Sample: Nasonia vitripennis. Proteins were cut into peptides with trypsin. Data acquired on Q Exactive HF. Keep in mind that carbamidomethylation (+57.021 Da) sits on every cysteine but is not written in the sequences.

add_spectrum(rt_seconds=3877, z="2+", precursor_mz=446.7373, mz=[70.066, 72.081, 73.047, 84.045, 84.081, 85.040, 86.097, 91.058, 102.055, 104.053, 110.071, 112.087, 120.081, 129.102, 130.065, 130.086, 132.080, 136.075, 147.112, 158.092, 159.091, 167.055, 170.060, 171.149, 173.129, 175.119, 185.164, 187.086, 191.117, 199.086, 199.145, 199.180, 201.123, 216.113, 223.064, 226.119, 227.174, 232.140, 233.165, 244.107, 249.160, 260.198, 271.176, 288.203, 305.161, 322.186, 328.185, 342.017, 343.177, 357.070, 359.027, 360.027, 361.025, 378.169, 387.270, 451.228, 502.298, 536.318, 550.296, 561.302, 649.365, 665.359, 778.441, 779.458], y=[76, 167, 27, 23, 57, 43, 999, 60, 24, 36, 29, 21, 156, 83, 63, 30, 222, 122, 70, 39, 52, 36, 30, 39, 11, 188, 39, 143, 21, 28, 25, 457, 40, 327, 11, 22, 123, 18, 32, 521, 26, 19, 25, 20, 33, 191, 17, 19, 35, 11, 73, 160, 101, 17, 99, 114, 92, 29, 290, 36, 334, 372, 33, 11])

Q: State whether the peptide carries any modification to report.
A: The answer is no.

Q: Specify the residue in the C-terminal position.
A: Residue: arginine (R).

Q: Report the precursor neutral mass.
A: A neutral mass of 891.460 Da follows from (m/z − 1.00728) × 2.

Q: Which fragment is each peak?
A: imm(V) at 72.081, imm(E-H2O) at 84.045, imm(E) at 102.055, imm(R-NH3) at 112.087, imm(F) at 120.081, y1-NH3 at 158.092, imm(W) at 159.091, y1 at 175.119, a2 at 216.113, b2 at 244.107, y2-NH3 at 305.161, y2 at 322.186, int(VVE) at 328.185, b3 at 343.177, y3 at 451.228, y4 at 550.296, y5 at 649.365

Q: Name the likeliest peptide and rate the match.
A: GWVVEFR - high, 98%

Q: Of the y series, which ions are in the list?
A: y1, y2, y3, y4 and y5.

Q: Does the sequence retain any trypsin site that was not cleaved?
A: Missed cleavages: none.

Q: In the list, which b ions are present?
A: b2 and b3.

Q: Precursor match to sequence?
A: From the calculated m/z, 446.7374, an error of -0.3 ppm follows.